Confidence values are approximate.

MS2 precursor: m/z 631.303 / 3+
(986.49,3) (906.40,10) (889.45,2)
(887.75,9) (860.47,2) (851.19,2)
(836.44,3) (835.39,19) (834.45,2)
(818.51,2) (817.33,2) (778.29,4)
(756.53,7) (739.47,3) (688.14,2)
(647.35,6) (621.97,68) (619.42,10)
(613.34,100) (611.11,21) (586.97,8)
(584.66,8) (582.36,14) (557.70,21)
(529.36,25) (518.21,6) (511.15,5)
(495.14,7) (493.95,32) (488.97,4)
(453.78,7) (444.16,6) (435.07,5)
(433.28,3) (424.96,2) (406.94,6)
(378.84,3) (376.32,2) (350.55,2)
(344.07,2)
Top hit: (tmt)-NIGNAGMVAGMENNDR
Estimated confidence: 99%
Modified residues: a TMT 6/10/11-plex tag on the N-terminus; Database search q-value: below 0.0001; Protein's organism: Homo sapiens; Precursor neutral mass: 1890.887 Da
Peak annotations:
(986.49,3)[b8] (906.40,10)[y8] (889.45,2)[?]
(887.75,9)[b7] (860.47,2)[?] (851.19,2)[?]
(836.44,3)[y7 13C] (835.39,19)[y7] (834.45,2)[?]
(818.51,2)[?] (817.33,2)[y7-H2O] (778.29,4)[y6]
(756.53,7)[b6] (739.47,3)[b6-NH3] (688.14,2)[?]
(647.35,6)[y5] (621.97,68)[?] (619.42,10)[?]
(613.34,100)[?] (611.11,21)[?] (586.97,8)[?]
(584.66,8)[?] (582.36,14)[?] (557.70,21)[b10²⁺]
(529.36,25)[b9²⁺] (518.21,6)[y4] (511.15,5)[?]
(495.14,7)[?] (493.95,32)[b8²⁺] (488.97,4)[?]
(453.78,7)[y8²⁺] (444.16,6)[?] (435.07,5)[?]
(433.28,3)[?] (424.96,2)[?] (406.94,6)[?]
(378.84,3)[?] (376.32,2)[?] (350.55,2)[?]
(344.07,2)[?]

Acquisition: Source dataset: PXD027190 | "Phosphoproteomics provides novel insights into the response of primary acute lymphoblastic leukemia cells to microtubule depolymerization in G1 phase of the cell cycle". The sample was prepared from Homo sapiens. Conditions of this sample: strain: ALL-5 primary acute lymphoblastic leukemia cells; material: cells (G1 phase, elutriated); health: acute lymphoblastic leukemia; medium: Iscove's Modified Dulbecco's Medium with supplements; extract: phosphopeptide enriched (TiO2 and Fe-NTA). The digesting enzyme was trypsin. Instrument for these spectra: Orbitrap Fusion Lumos. Expect fragment mass errors of up to 0.5 m/z.